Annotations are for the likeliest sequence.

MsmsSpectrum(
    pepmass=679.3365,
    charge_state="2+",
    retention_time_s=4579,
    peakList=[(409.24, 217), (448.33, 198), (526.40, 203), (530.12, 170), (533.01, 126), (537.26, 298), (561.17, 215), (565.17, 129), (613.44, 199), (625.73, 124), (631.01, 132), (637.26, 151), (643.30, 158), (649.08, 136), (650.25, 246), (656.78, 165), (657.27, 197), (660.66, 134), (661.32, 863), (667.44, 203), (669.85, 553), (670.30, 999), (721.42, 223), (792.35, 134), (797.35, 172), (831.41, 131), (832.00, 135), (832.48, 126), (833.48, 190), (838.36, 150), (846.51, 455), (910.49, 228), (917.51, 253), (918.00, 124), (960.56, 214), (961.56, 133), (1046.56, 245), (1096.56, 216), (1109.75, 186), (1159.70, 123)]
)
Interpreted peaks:
y3	409.24
y4	537.26
y5	650.25
y6	721.42
y7	792.35
b6	637.26
b10	1096.56
precursor-H2O++	670.30
Interpretation: FTTTDAALQFSR, 99%
Mods: none
Chemical formula: C60H92N16O20
Mass error: -6.6 ppm
Cleavages seen: 6 of 11
Source protein: UPF3 domain-containing protein (AB1Y20_007422, A0AB34IXR8)
Residues: 72-83
Taxon: Prymnesium parvum
Residues whose order the peaks leave open: F1-D5, S11-R12

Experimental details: The sample analysed here came from Prymnesium parvum. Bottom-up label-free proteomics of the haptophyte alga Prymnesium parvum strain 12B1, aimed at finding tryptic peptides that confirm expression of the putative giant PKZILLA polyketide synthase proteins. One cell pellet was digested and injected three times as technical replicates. Recorded for this sample: strain: 12B1; material: lyophilized cell pellet; extract: tryptic peptides (urea/SDS lysate). Enzymatic digestion was performed using trypsin. Mass spectrometer Orbitrap Fusion, fragmentation CID. Fragments were measured at unit resolution, so match them within 0.5 m/z.